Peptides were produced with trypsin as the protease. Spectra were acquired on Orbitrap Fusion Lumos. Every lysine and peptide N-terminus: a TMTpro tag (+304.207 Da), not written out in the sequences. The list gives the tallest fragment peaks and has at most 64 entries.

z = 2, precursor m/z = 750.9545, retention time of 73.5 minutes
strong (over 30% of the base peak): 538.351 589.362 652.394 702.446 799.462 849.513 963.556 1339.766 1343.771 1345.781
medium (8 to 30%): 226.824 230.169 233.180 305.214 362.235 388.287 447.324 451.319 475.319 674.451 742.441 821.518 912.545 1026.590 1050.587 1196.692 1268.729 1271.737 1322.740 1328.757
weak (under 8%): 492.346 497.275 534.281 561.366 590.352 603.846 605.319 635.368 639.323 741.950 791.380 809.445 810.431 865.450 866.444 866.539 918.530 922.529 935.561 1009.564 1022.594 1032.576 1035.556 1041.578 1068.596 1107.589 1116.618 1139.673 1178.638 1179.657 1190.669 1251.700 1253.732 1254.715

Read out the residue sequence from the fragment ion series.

In neutral form, the 2+ precursor at m/z 750.9545 has a mass of 1499.894 Da.

y ladder, starting at 19.018 for water plus a proton, read from the C-terminus:
y1 451.319: +432.301 = K(+304.21)
y2 538.351: +87.032 = S
y3 652.394: +114.043 = N
y4 799.462: +147.068 = F
y5 912.545: +113.083 = L/I
y6 1026.590: +114.045 = N
y7 1139.673: +113.083 = L/I
The whole peptide (MH+) lies 361.23 above the last y ion, matching G with the terminal +304.21

The b series is read from the N-terminus and starts from a proton (1.007):
b1 362.235: +361.228 = G with the terminal +304.21
b2 475.319: +113.084 = L/I
b3 589.362: +114.043 = N
b4 702.446: +113.084 = L/I
b5 849.513: +147.067 = F
b6 963.556: +114.043 = N
b7 1050.587: +87.031 = S
Beyond the last b ion, up to the whole peptide (MH+, less water): 432.30 = K(+304.21)

Result: GLNIFNSK, 1499.896 Da (calculated). Telling L from I takes more than these masses.

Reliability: very strong
Peak labels: 451.319 y1+ +K; 538.351 y2+ +S; 652.394 y3+ +N; 799.462 y4+ +F; 912.545 y5+ +I; 1026.590 y6+ +N; 1139.673 y7+ +L; 362.235 b1+ +G; 475.319 b2+ +L; 589.362 b3+ +N; 702.446 b4+ +I; 849.513 b5+ +F; 963.556 b6+ +N; 1050.587 b7+ +S; 635.368 y3-NH3+; 1009.564 y6-NH3+; 1032.576 b7-H2O+; 447.324 a2+; 561.366 a3+; 674.451 a4+; 821.518 a5+; 935.561 a6+; 1022.594 a7+; 741.950 precursor-H2O++; 742.441 precursor-NH3++; 305.214 whole tag